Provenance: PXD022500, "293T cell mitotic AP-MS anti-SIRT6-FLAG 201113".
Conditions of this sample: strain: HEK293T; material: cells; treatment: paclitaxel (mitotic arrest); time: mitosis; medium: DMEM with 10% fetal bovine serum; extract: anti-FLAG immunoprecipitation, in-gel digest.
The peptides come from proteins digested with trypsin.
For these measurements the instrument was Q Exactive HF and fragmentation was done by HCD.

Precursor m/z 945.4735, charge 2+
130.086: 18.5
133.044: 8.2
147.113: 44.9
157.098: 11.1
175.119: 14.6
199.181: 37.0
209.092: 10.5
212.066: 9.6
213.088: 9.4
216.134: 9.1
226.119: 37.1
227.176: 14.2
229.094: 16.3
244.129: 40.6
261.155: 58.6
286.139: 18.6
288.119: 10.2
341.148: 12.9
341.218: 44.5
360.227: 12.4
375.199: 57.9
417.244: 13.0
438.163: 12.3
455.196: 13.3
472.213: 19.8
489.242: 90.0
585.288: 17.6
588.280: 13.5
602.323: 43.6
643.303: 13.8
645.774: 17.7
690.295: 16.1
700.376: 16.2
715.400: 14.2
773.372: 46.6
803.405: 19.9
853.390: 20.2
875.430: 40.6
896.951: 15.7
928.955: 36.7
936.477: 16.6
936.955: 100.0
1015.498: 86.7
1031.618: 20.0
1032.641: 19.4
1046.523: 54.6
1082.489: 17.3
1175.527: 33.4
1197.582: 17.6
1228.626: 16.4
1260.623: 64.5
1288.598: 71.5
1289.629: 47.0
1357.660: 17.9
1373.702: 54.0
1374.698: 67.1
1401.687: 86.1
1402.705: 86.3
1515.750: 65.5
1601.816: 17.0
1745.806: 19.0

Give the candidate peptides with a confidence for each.
VGETETRLEC(+57.02)LLNNNK [99%]

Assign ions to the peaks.
147.113 [y1], 261.155 [y2], 375.199 [y3], 489.242 [y4], 602.323 [y5], 715.400 [y6], 875.430 [y7], 1374.698 [y11], 157.098 [b2], 286.139 [b3], 773.372 [b7], 1015.498 [b9], 1175.527 [b10], 588.280 [b10 2+], 1288.598 [b11], 1401.687 [b12], 1515.750 [b13], 130.086 [y1-NH3], 244.129 [y2-NH3], 472.213 [y4-NH3], 585.288 [y5-NH3], 1260.623 [a11], 1373.702 [a12], 936.477 [p-H2O 2+], 936.955 [p-NH3 2+], 199.181 [int. LL-CO], 227.176 [int. LL], 229.094 [int. NN], 288.119 [int. GET], 341.218 [int. LLN], 133.044 [imm C(cam)]

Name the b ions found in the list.
b2, b3, b7, b9, b10, b11, b12 and b13.